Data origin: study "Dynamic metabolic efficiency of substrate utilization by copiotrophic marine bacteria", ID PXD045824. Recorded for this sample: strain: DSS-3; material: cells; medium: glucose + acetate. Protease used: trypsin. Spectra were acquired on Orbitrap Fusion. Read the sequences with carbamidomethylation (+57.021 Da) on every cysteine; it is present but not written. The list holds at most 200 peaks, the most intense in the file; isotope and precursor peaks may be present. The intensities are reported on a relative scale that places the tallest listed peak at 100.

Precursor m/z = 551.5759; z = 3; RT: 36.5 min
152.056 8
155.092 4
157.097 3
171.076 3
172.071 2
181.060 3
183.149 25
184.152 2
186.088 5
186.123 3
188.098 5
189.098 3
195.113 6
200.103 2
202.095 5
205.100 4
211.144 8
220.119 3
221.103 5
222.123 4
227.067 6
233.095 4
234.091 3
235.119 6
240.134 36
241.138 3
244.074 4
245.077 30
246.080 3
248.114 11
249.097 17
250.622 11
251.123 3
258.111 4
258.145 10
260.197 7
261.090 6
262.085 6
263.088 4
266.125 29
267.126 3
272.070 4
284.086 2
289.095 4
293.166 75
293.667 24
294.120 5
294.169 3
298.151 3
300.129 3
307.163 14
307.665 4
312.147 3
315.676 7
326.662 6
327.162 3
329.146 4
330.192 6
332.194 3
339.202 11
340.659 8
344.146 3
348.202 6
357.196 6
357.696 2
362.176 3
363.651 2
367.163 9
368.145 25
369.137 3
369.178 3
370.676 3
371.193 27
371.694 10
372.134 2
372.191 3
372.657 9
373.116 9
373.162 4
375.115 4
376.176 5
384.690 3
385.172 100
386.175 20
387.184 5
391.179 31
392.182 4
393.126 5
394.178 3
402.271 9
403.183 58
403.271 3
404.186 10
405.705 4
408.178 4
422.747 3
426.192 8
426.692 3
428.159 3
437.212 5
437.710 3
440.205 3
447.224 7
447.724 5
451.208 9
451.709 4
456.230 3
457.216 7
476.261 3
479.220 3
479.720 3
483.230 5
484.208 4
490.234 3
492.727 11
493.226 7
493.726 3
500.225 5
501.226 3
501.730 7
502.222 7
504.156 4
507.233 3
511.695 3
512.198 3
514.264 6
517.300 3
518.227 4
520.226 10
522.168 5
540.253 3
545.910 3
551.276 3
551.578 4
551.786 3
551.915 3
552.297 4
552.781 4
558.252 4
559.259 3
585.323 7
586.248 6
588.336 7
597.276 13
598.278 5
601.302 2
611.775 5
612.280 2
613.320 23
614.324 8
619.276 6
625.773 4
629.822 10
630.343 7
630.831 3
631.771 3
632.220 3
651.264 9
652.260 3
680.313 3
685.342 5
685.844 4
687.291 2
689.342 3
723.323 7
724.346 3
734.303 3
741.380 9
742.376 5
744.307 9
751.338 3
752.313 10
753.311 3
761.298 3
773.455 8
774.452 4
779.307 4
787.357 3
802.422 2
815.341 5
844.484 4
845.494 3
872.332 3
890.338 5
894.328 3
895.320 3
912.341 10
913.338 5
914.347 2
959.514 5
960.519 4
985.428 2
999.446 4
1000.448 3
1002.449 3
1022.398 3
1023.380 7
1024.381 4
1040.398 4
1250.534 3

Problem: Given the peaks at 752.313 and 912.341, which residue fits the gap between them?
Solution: The residue mass of cysteine (C) with carbamidomethylation is 160.031, which matches the gap of 160.028.

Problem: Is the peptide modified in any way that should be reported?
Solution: No modification to report.

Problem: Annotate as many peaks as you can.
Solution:
385.172: b3-H2O
403.183: b3
240.134: internal EK-H2O
391.179: y3
245.077: y2-H2O
266.125: b2
371.193: b6++
368.145: y6-NH3++
183.149: internal PL-CO
613.320: b5
386.175: b3-H2O 13C
249.097: b2-NH3
307.163: b5++
248.114: b2-H2O
250.622: b4++
339.202: internal PLQ
492.727: b8-H2O++
912.341: y7
258.145: internal EK
520.226: y4
752.313: y6
404.186: b3 13C
371.694: b6++ 13C
651.264: y5
741.380: b6
451.208: b7++
211.144: internal PL
614.324: b5 13C
1023.380: y8-NH3
493.226: b8-H2O++ 13C
585.323: a5
501.730: b8++
348.202: internal HPL
262.085: internal CT
261.090: internal ME
235.119: internal HP
202.095: b3++
742.376: b6 13C
387.184: internal EKE
522.168: internal CTME
393.126: internal CTM
913.338: y7 13C
375.115: internal CTM-H2O
233.095: internal TM
244.074: internal CT-H2O
1024.381: y8-NH3 13C
307.665: b5++ 13C
392.182: y3 13C
205.100: internal TM-CO
289.095: internal QC
451.709: b7++ 13C
625.773: y10++
518.227: internal MEKE
558.252: b9-H2O++
551.578: p+++
1040.398: y8
493.726: b8-H2O++ 13C2
551.915: p+++ 13C
631.771: b10++
1022.398: y8-H2O
241.138: internal EK-H2O 13C
234.091: internal CT-CO
724.346: b6-NH3
511.695: y8-H2O++
369.178: internal EKE-H2O
753.311: y6 13C
251.123: b4++ 13C
246.080: y2-H2O 13C
512.198: y8-H2O++ 13C
1002.449: b8
894.328: y7-H2O
751.338: b12-H2O++
734.303: y6-H2O
476.261: internal QHPL
490.234: internal TMEK
267.126: b2 13C
1250.534: y10
895.320: y7-NH3
985.428: b8-NH3
914.347: y7 13C2
184.152: internal PL-CO 13C

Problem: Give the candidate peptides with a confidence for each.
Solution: {"HQHPLQCTMEKED": "very strong, 99%"}
Likely co-fragmented peptide: GGGGRPDM[Oxidation]AQGGGQDAGKADAAIK (4+, m/z 551.01): b3 172.071, y2 260.197, y4 402.271, y5 517.300, y6 588.336, b7 597.276, b8 744.307, y8 773.455, b9 815.341, y9 844.484, y10 959.514